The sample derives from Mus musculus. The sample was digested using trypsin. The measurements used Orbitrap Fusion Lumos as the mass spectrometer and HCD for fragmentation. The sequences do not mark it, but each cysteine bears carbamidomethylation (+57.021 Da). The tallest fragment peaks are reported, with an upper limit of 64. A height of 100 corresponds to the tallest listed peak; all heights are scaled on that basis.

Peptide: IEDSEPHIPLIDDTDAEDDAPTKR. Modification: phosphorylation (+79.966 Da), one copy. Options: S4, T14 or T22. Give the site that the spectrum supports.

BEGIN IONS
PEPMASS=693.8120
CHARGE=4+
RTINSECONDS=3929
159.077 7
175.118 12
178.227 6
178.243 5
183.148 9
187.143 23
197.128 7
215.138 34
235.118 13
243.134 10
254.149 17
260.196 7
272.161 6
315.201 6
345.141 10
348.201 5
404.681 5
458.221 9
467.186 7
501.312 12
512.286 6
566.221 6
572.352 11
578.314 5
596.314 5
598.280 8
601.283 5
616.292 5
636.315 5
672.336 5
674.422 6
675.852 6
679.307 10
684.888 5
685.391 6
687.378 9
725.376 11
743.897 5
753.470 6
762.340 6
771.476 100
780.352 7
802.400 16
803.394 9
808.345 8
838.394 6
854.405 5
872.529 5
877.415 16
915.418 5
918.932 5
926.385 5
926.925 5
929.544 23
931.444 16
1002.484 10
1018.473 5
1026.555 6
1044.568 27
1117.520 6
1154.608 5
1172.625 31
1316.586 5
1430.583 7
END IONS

The site that agrees with y4 at 501.312, y7 at 802.400 and y8 at 931.444 is T14 and not T22. b7++ at 404.681, b7 at 808.345 and b9 at 1018.473 will fit T14 but will not fit S4. It sits on T14: IEDSEPHIPLIDDT(+79.97)DAEDDAPTKR.

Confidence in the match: 98%
What each peak is:
y1 175.118
a2 215.138
b2 243.134
PHI internal 348.201
b7++ 404.681
y4 501.312
y5 572.352
y6 687.378
a7 780.352
y7 802.400
b7 808.345
y16-H3PO4++ 877.415
y8 931.444
y9 1002.484
b9 1018.473
y10 1117.520
y13-H3PO4 1430.583
Further peaks fit a co-eluting peptide: LTGADGTPPGFLLK, charge 2, m/z 693.89; its peaks: y2 260.196, b3 272.161, b5 458.221, b7 616.292, y6 674.422, y7 771.476, y8 872.529, y9 929.544, y10 1044.568, y12 1172.625